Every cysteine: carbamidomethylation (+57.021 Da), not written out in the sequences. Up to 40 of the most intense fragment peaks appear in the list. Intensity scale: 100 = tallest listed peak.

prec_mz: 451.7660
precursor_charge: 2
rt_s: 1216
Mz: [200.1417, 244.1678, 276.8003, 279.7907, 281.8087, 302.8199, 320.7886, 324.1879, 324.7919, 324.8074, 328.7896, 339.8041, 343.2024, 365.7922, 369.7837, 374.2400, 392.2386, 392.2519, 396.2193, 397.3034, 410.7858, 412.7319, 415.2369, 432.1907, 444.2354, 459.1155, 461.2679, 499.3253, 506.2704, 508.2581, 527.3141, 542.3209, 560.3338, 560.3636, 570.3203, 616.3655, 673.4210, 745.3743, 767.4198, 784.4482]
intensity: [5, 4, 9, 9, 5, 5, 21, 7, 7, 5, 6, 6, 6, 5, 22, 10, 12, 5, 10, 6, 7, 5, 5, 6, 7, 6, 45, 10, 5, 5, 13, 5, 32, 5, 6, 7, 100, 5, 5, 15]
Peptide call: TQLVSNLK
Probability: 99%
Modified residues: none | Molecular formula: C39H71N11O13 | Theoretical neutral mass: 901.5233 Da | Bonds covered: 4 of 7 | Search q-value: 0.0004 | Protein match: Aspartate aminotransferase, mitochondrial (GOT2, P12344) | Position in protein: 356-363 | Order not fixed by the main ion series: T1-Q2, N6-K8
Fragment annotation: 343.2024: b3, 374.2400: y3, 392.2386: y7-H2O^2, 461.2679: y4, 542.3209: y5-H2O, 560.3338: y5, 673.4210: y6, 784.4482: y7-NH3

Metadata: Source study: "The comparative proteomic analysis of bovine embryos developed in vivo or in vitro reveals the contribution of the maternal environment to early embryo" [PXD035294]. The sample analysed here came from Bos taurus. Recorded for this sample: material: pool of 4 embryos; time: 4-6 cell stage. The proteins had been digested by trypsin. Acquisition was done on timsTOF.